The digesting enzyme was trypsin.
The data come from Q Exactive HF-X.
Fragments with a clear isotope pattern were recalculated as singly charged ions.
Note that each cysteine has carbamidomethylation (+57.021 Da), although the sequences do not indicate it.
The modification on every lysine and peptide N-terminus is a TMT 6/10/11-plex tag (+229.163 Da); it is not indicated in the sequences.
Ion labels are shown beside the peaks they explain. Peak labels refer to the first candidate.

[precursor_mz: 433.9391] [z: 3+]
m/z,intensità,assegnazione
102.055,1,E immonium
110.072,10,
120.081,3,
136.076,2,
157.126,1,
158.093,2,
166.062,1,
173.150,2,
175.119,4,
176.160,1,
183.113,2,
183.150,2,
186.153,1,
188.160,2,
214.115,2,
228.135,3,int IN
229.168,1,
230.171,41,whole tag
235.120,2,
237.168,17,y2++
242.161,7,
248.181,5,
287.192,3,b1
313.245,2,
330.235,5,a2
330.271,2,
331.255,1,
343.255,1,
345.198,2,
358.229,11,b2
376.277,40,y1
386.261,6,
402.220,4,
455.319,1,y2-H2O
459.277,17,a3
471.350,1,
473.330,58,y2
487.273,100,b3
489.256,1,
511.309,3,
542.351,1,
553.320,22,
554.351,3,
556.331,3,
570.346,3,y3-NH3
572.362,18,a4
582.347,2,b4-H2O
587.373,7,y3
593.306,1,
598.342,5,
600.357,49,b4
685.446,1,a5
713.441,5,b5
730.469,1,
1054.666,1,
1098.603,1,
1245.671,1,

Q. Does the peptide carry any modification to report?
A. No, there is none to report.

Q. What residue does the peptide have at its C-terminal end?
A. Lysine, written K.

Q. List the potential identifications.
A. {"GAEIINPK": "99%"}